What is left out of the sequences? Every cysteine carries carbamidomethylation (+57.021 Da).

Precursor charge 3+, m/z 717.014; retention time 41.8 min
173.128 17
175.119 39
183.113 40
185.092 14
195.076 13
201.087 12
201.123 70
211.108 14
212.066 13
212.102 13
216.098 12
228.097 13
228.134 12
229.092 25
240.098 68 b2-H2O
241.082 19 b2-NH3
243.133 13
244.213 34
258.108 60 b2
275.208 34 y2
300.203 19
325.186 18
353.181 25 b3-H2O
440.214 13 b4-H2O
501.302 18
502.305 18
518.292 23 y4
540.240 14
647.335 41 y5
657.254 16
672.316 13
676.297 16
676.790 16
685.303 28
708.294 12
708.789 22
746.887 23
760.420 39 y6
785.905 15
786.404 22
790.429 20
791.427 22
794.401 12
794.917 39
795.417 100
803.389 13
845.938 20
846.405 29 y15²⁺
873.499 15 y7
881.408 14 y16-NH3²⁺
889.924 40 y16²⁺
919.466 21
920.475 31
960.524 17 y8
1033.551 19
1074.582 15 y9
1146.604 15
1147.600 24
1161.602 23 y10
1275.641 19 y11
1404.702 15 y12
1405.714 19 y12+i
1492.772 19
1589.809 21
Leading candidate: EQISSAEENSNSIIENEKK, firm, 99%
Modifications: none
Calculated monoisotopic mass: 2148.0182 Da
Explained intensity: 35%
Cleavages seen: 13 of 18
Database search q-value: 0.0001
Precursor neutral mass: 2148.020 Da
Order not shown by the fragments: E1-Q2, S5-E7, N16-E17
Further peaks fit a co-eluting peptide: EVNNTPSGSINIETTSPEKK/3 at m/z 715.69, with y4 501.302, y7 790.429, y8 919.466, y10 1146.604

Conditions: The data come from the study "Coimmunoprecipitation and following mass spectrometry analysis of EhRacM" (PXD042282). Species of origin: Entamoeba histolytica HM-1:IMSS. Recorded for this sample: strain: HM-1:IMSS; material: trophozoites; genotype: empty vector (pEhEx-HA mock); treatment: DSP crosslinking; medium: BIS medium; extract: anti-HA co-immunoprecipitation eluate. The protein sample was treated with trypsin for digestion. MS used: Orbitrap Fusion Lumos.